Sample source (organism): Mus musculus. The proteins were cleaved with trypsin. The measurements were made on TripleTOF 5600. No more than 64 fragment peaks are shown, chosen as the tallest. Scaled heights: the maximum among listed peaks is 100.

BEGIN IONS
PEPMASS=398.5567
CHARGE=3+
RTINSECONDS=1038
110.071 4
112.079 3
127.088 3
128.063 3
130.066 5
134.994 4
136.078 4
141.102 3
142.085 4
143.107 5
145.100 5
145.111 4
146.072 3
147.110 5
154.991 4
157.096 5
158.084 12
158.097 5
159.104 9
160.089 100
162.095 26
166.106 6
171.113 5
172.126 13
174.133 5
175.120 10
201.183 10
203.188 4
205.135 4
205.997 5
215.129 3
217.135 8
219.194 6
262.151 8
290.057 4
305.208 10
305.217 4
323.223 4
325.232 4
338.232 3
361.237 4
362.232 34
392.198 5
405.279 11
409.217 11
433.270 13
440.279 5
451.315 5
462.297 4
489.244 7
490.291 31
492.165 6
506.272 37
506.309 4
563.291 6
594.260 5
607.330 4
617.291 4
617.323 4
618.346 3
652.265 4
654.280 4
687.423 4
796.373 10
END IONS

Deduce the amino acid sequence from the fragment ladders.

Neutral precursor mass: 1192.648 Da, from m/z 398.5567 at charge 3+.

y series, C-terminal residue first, counted from water plus a proton (19.018):
y1 175.120: +156.102 = R
y2 262.151: +87.031 = S
y3 409.217: +147.066 = F
y4 506.272: +97.055 = P
y5 607.330: +101.058 = T
Delta (MH+ - last y): 586.33 = an unresolved gap

b series (read from the N-terminus; start 1.007, a proton):
b1 362.232: +361.225 = G with the terminal +304.21
b2 433.270: +71.038 = A
b3 490.291: +57.021 = G

b 490.291 plus y 607.330 differs from the neutral mass plus two protons by 97.04 = P

The spectrum matches [+304.2054]-GAGPTPFSR, whose calculated mass is 1192.651 Da.

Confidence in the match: 99%
Peaks accounted for: y1 175.120, y2 262.151, b1 362.232, y3-NH3 392.198, a2 405.279, y3 409.217, b2 433.270, a3 462.297, y4-NH3 489.244, b3 490.291, y4 506.272, y5 607.330